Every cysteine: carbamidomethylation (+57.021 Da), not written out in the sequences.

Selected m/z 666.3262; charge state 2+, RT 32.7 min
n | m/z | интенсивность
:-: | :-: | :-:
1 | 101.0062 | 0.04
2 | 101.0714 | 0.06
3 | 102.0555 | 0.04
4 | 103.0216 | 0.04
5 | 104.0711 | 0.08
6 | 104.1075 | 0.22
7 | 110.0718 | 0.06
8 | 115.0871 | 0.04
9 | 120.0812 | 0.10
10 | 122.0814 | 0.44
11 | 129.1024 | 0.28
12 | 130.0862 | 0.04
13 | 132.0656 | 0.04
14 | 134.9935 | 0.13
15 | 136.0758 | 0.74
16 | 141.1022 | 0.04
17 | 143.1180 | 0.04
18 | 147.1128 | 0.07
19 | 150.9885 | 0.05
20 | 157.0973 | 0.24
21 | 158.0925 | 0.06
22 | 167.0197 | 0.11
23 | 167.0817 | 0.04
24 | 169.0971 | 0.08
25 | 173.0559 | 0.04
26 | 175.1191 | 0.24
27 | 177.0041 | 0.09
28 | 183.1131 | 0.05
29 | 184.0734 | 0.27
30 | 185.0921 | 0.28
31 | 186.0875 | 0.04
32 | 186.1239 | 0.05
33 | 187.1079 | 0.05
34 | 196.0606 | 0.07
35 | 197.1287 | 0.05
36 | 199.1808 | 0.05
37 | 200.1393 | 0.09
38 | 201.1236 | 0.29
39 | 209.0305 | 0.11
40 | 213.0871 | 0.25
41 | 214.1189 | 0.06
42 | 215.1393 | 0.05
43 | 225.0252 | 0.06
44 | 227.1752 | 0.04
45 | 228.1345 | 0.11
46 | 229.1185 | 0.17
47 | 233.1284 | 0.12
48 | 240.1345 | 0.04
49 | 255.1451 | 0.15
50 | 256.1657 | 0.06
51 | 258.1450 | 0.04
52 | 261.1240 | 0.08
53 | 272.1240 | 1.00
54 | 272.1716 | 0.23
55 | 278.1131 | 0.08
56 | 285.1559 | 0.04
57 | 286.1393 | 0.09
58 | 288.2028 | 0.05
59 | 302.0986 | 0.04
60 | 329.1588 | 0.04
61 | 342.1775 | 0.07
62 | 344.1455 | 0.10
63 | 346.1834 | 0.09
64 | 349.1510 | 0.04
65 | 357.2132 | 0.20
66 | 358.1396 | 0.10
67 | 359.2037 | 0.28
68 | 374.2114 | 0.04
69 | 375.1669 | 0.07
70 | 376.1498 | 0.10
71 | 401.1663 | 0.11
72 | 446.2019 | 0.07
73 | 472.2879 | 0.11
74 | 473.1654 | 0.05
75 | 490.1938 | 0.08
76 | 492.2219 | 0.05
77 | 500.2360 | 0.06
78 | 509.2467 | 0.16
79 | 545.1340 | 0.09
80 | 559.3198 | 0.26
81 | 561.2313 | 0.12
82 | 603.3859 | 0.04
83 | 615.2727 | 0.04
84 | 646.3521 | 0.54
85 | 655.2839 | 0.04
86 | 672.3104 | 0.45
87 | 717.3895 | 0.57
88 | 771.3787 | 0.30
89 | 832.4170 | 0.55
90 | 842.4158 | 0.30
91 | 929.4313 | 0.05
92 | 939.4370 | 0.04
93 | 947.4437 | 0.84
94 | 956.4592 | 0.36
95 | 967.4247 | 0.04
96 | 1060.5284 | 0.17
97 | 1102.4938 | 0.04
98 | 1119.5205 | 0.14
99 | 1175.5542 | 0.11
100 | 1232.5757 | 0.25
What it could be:
1. VGDLDDASSLSPR (very strong, 99%)
PTMs: none; Molecular formula: C54H90N16O23; Precursor mass error: +1.0 ppm; Bond coverage: 12 of 12; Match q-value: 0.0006; Stretches of unproven order: none
Peak annotations:
* 129.10 = a2
* 157.10 = b2
* 158.09 = y1-NH3
* 167.08 = int SP-H2O
* 173.06 = int GD
* 175.12 = y1
* 183.11 = int SL-H2O
* 185.09 = int SP
* 201.12 = int SL
* 229.12 = int DL
* 255.15 = y2-NH3
* 272.12 = b3
* 272.17 = y2
* 286.14 = int GDL
* 302.10 = int DDA
* 342.18 = y3-NH3
* 344.15 = int DLD
* 359.20 = y3
* 401.17 = int GDLD
* 472.29 = y4
* 500.24 = b5
* 559.32 = y5
* 646.35 = y6
* 717.39 = y7
* 832.42 = y8
* 929.43 = y9-H2O
* 947.44 = y9
* 1060.53 = y10
* 1175.55 = y11
* 1232.58 = y12

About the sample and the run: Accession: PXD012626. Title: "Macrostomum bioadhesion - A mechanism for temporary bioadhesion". The sample analysed here came from Macrostomum lignano. Recorded for this sample: strain: DV1. The protease here was trypsin. Precursors were fragmented using HCD; instrument: Q Exactive.